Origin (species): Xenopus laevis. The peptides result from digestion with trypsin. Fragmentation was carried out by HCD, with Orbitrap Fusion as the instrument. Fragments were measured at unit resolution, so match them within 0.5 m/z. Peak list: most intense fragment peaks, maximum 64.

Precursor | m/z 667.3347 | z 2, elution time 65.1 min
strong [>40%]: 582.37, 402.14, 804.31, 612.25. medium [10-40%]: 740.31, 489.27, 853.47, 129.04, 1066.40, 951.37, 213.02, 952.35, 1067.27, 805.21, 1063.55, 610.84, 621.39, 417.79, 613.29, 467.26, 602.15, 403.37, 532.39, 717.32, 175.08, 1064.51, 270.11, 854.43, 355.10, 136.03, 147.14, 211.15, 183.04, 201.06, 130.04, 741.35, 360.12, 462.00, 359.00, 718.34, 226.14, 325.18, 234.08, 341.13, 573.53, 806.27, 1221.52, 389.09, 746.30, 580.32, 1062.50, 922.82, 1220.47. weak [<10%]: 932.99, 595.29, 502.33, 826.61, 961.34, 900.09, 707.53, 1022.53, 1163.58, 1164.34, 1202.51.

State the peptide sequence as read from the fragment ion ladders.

From precursor m/z 667.3347 and charge 2+, the neutral mass comes to 1332.655 Da.

The y series is read from the C-terminus and starts from water plus a proton (19.018):
y1 147.14: +128.12 = K/Q
y2 234.08: +86.94 = S
y4 402.14: +168.06 = tentatively A + P, order unknown
y5 489.27: +87.13 = S
y7 717.32: +228.05 = tentatively D + L/I, or E + V, or M + P, or N + N, order unknown
y8 804.31: +86.99 = S
y9 951.37: +147.06 = F
y10 1066.40: +115.03 = D
y11 1163.58: +97.18 = P
y12 1220.47: +56.89 = G
Remaining mass between the last y ion and MH+: 113.19 = L/I

Putting the steps together: LGPDFS[228.05]S[168.06]S(K/Q). This is not a full sequence. Read L as L or I.

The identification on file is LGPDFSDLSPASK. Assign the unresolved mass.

228.05: DL, 228.111 by calculation
168.06: PA, 168.090 by calculation
Whole peptide: calculated 1332.656 Da, measured 1332.655.

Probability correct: 99%
Marked peaks:
y1-H2O	129.04
y1	147.14
y2	234.08
a4	355.10
y4	402.14
y5	489.27
y11++	582.37
y12++	610.84
y7	717.32
y8	804.31
y8 13C	805.21
y9	951.37
y10	1066.40
y10 13C	1067.27
y11	1163.58
y12-H2O	1202.51
y12	1220.47